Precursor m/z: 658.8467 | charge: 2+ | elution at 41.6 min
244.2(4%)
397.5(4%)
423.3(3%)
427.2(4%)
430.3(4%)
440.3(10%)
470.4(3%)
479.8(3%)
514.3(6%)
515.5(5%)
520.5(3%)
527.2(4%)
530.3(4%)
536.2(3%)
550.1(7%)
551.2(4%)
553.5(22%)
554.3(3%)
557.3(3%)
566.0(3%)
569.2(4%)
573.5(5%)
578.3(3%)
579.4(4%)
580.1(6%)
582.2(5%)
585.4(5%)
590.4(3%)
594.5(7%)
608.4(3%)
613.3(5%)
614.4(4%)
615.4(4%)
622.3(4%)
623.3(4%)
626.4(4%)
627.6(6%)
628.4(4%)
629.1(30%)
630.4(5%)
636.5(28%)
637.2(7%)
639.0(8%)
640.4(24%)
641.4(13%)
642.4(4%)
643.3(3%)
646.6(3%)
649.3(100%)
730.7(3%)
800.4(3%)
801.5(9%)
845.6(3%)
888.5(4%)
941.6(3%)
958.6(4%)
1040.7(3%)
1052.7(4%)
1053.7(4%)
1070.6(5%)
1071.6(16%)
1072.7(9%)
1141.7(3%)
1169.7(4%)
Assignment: TGEDLAAGATALAR, confident, 99%
Modified residues: none
Monoisotopic mass: 1315.6732 Da
Matched intensity: 20%
Bonds covered: 4 of 13
Peak labels: 640.4: b_7-H2O+ | 1071.6: b_12+ | 641.4: b_7-H2O+ isotope | 801.5: y_9+ | 1072.7: b_12+ isotope | 514.3: y_5-NH3+ | 585.4: y_6-NH3+ | 569.2: b_6-H2O+ | 958.6: b_11+ | 430.3: y_4+ | 1141.7: y_12-NH3+

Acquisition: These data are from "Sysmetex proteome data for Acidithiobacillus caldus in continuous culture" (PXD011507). organism=Acidithiobacillus caldus. The sample: strain: DSM 8584; genome: GCF_000175575.2; setting: axenic continuous culture, 38 °C; medium: Mackintosh basal salt medium with 5 mM potassium tetrathionate, pH 2.0. Proteolysis: trypsin. Recorded with CID fragmentation (instrument: LTQ Orbitrap Elite). Low-resolution MS/MS; allow 0.5 m/z on fragment masses.